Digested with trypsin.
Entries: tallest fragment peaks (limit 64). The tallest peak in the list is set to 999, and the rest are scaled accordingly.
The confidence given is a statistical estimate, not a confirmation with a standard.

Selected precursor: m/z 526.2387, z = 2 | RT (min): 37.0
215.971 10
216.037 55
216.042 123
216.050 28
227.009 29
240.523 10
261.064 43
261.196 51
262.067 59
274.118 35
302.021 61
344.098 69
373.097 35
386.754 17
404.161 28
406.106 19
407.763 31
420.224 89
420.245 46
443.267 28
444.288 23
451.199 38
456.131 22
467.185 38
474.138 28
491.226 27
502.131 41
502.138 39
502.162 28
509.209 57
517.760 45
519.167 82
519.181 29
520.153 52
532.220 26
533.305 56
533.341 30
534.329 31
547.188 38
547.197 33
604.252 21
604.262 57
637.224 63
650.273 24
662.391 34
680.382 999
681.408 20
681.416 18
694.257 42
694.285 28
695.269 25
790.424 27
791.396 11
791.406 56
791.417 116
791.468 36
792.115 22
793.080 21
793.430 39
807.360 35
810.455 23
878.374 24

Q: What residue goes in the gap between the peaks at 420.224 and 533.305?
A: For a gap of 113.081, the match is leucine or isoleucine (L/I), with residue mass 113.084.

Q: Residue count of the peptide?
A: 7 residues in total.

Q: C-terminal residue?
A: Lysine (K)

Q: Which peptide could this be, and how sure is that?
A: Y[Phospho]QFLC[Carbamidomethyl]LK
Match probability: 85%

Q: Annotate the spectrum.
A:
* 216.04 = a1
* 344.10 = a2
* 420.22 = y3
* 502.14 = b3-NH3
* 519.17 = b3
* 533.31 = y4
* 680.38 = y5
* 791.42 = y6-NH3

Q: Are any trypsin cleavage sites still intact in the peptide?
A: None.